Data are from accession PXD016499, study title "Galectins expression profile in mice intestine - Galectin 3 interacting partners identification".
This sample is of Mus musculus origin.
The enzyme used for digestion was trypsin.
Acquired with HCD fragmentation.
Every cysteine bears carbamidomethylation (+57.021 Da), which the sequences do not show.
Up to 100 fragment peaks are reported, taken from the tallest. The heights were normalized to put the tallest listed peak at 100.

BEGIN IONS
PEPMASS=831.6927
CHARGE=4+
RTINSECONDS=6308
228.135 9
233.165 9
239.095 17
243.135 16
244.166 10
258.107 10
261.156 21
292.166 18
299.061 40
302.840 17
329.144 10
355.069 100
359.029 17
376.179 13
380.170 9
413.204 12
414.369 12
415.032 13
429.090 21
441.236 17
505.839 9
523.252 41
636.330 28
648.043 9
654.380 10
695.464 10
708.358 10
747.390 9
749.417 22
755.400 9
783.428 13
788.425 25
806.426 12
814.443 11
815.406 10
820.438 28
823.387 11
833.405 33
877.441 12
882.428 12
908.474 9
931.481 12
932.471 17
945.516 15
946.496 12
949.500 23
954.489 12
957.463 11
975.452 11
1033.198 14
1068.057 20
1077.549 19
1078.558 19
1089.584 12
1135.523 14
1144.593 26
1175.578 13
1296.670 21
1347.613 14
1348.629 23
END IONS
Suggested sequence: (+26)-SIVDYKPSLDLLEQQHQLIQEALIFDNK 0.35; else other 0.65
Observed mass: 3322.742 Da
What each peak is: y2 (261.16); int. QEA (329.14); y3 (376.18); int. PSLD (413.20); b4 (441.24); y4 (523.25); y5 (636.33); y6 (749.42); b14^2 (814.44); y8-H2O (931.48); y8-NH3 (932.47); y8 (949.50); y26^3 (1033.20); y9 (1077.55); y9 isotope (1078.56); b10 (1144.59); y22^2 (1296.67)